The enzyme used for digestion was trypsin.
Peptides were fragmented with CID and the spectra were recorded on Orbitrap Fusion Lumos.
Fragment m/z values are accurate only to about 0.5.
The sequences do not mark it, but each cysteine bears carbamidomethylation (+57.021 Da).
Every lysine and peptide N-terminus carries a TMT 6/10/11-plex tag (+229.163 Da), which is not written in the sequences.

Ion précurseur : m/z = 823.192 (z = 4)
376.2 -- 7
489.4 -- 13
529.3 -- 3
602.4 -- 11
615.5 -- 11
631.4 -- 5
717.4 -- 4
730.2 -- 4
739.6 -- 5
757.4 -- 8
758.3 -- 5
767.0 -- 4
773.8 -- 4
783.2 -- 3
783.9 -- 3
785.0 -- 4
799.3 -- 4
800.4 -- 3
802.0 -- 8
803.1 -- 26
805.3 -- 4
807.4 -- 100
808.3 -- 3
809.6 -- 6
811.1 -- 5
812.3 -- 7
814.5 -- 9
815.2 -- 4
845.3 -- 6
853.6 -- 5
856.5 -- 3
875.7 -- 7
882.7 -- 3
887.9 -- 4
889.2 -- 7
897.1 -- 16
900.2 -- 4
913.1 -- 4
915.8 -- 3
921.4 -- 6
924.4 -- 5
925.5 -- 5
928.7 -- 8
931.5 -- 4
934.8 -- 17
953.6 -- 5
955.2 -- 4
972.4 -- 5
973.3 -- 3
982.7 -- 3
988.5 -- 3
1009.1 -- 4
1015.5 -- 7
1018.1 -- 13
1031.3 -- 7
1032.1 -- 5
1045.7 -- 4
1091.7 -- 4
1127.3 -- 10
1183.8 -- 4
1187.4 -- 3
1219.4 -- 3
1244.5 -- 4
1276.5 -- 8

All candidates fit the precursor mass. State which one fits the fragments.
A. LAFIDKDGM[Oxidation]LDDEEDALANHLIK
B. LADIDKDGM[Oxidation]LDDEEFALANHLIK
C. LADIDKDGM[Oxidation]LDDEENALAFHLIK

LADIDKDGM[Oxidation]LDDEEFALANHLIK, listed as B.

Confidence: 0.99
Peak labels:
ion	m/z
y1	376.2
y2	489.4
b3	529.3
y3	602.4
b7^2	615.5
b9^2	717.4
y4	739.6
y5	853.6
b20^3	897.1
b21^3	934.8
b14^2	1018.1
b16^2	1127.3